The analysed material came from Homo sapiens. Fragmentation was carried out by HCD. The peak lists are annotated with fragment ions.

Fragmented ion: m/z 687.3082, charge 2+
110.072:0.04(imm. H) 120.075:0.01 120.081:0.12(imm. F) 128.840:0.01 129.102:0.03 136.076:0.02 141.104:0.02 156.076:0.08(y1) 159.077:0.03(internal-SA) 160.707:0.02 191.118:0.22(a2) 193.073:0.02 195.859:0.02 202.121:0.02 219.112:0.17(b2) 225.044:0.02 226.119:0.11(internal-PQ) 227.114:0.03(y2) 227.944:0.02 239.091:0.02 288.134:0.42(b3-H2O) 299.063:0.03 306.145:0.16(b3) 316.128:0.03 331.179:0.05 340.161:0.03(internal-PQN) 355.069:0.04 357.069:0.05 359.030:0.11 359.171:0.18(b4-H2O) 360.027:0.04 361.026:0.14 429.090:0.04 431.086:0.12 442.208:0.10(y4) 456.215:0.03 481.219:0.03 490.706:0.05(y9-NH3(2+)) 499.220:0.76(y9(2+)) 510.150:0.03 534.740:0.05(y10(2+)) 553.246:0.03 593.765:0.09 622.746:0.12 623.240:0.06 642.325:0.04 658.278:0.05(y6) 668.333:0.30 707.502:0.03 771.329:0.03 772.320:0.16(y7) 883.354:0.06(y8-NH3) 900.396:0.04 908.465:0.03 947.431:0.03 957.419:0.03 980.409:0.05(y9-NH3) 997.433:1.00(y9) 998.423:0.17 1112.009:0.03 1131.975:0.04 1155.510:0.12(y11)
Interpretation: AFSAPQNSESQAH - confident, 99%
Modified residues: none
Elemental formula: C57H84N18O22
Mass error: +0.8 ppm
Intensity explained: 66%
Cleavages seen: 8 of 12
Source protein: DNA mismatch repair protein Msh6 (MSH6, P52701)
Residues: 339-351
Stretches of unproven order: A1-F2, P5-Q6, S8-E9, S10-Q11